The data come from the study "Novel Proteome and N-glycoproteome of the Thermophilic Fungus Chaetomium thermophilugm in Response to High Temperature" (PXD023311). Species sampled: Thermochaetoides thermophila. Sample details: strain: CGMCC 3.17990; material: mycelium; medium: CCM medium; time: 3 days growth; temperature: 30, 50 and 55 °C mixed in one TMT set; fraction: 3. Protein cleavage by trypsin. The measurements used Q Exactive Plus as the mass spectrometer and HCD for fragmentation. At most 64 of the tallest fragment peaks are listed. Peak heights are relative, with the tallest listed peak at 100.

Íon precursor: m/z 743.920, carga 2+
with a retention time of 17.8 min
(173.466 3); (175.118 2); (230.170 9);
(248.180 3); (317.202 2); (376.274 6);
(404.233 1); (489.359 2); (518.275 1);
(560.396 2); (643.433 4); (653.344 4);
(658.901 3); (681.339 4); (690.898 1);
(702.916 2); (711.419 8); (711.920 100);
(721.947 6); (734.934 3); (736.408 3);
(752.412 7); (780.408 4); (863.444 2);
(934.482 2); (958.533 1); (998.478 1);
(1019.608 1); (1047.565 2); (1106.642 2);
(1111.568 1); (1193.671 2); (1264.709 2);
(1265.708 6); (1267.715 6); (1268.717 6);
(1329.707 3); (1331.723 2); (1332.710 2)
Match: [TMT6plex]-SSGGYVM[Oxidation]ALK[TMT6plex] [90%]
Bonds covered: 8 of 9 | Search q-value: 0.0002 | Organism: Chaetomium thermophilum | Residues the ladder does not order: none
Peak labels: 230.170 [cleaved tag] | 317.202 [b1] | 376.274 [y1] | 404.233 [b2] | 489.359 [y2] | 518.275 [b4] | 560.396 [y3] | 643.433 [y4-64] | 653.344 [a5] | 681.339 [b5] | 711.920 [prec-64^2] | 752.412 [a6] | 780.408 [b6] | 863.444 [b7-64] | 934.482 [b8-64] | 998.478 [b8] | 1019.608 [y8-64] | 1047.565 [b9-64] | 1106.642 [y9-64] | 1111.568 [b9]